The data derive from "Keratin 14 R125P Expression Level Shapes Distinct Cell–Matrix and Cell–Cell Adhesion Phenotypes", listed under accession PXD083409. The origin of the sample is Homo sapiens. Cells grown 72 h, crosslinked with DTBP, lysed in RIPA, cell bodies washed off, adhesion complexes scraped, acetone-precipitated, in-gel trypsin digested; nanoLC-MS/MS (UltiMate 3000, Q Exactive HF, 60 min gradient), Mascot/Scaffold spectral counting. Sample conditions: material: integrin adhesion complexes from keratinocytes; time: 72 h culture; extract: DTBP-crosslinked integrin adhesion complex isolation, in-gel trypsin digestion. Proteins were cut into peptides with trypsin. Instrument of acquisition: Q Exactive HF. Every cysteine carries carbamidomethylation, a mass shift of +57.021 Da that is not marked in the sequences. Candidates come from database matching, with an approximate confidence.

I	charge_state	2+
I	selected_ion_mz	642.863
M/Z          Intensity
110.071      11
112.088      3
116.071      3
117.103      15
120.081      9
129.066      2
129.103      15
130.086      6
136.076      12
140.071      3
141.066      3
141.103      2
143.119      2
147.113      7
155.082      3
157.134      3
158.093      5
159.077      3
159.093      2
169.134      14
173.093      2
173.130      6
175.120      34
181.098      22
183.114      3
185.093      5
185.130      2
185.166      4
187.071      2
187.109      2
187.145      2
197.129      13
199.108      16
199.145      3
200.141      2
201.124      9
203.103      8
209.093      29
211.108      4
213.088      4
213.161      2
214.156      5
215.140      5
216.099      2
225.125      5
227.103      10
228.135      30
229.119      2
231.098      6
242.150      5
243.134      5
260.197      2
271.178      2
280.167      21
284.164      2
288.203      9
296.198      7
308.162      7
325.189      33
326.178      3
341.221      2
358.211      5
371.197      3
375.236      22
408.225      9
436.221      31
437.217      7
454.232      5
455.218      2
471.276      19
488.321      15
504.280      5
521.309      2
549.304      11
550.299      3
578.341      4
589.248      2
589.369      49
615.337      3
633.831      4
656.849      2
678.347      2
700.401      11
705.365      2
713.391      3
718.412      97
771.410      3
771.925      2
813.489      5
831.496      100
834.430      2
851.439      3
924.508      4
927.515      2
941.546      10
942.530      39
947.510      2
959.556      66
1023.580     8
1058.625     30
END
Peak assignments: R-NH3 immonium = 112.088 | y1-NH3 = 158.093 | internal-PV-CO = 169.134 | internal-LS-CO = 173.130 | y1 = 175.120 | internal-LS-H2O = 183.114 | internal-TL-CO = 187.145 | internal-PV = 197.129 | a2 = 199.108 | internal-VQ-CO = 200.141 | internal-LS = 201.124 | internal-ET-CO = 203.103 | b2-H2O = 209.093 | internal-ET-H2O = 213.088 | internal-QL-CO = 214.156 | internal-TL = 215.140 | internal-LE-H2O = 225.125 | b2 = 227.103 | internal-VQ = 228.135 | internal-ET = 231.098 | internal-QL = 242.150 | internal-LE = 243.134 | y2-NH3 = 271.178 | y2 = 288.203 | b3-H2O = 308.162 | internal-PVQ = 325.189 | internal-VQL = 341.221 | y3-NH3 = 358.211 | internal-QLE = 371.197 | y3 = 375.236 | b4-H2O = 436.221 | b4 = 454.232 | y8-H2O^2 = 471.276 | y4 = 488.321 | b5-H2O = 549.304 | y10^2 = 578.341 | y5 = 589.369 | b6-H2O = 678.347 | y6-H2O = 700.401 | y6 = 718.412 | y7-H2O = 813.489 | y7 = 831.496 | y8-H2O = 941.546 | y8-NH3 = 942.530 | y8 = 959.556 | y9 = 1058.625
Peptide call: EPVQLETLSIR [99%]
Calculated mass: 1283.7085 Da
Explained intensity: 75%
Bond coverage: 10 of 10
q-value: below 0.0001
From protein: Small nuclear ribonucleoprotein Sm D1 (SNRPD1, P62314)
Neutral mass: 1283.711 Da